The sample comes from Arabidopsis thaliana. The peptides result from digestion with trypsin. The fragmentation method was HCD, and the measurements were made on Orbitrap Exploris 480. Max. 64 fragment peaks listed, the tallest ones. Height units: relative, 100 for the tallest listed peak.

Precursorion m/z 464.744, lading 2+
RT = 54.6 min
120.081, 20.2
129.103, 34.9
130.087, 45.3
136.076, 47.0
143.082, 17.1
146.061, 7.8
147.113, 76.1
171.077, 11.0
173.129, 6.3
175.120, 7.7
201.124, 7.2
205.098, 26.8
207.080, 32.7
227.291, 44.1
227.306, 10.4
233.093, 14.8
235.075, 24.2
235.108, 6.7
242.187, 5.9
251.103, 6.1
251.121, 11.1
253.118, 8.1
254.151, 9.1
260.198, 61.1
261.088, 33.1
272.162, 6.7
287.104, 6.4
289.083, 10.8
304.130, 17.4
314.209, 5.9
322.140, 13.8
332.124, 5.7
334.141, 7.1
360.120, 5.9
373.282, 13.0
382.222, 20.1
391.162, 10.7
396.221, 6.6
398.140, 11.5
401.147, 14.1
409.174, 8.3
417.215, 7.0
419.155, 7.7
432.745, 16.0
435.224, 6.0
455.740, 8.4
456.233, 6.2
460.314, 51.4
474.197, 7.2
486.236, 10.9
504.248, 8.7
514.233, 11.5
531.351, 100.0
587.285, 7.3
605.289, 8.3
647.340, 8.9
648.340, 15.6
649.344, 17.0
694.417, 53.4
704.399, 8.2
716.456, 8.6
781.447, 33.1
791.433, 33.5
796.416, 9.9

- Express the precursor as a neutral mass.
  927.473 Da; that is (m/z − 1.00728) times 2.

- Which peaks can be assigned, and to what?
  y(1) +K	147.113
y(2) +L	260.198
y(3) +I	373.282
y(4) +S	460.314
y(5) +A	531.351
y(6) +Y	694.417
y(7) +S	781.447
b(2) +M[Oxidation]S	235.075
b(3) +Y	398.140
y(1)-18	129.103
y(1)-17	130.087
y(2)-18	242.187
y(7)-18(2+)	382.222
b(2)-64	171.077
b(3)-64	334.141
a(2)	207.080
prec-64(2+)	432.745
prec-18(2+)	455.740
prec-17(2+)	456.233
internal SI-28	173.129
internal SI	201.124
internal SY-18	233.093
internal YA	235.108
internal SY	251.103
internal ASI-18	254.151
internal ASI	272.162
internal SYA-18	304.130
internal SIL	314.209
internal SYA	322.140
internal SYAS	409.174
internal YASI	435.224
imm. Y	136.076

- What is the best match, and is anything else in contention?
  M[Oxidation]SYASILK
Assignment confidence: almost certain, 99%
Other candidates: none

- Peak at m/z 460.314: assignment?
  That peak, m/z 460.314, is y(4): the last 4 residues (SILK), charge 1+.

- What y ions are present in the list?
  y1, y2, y3, y4, y5, y6 and y7.

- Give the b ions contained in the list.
  b2 and b3.

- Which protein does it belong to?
  Uncharacterized protein (AN1_LOCUS24596, A0A5S9YAR6), residues 241 to 248 (other genes whose proteins hold it: 3).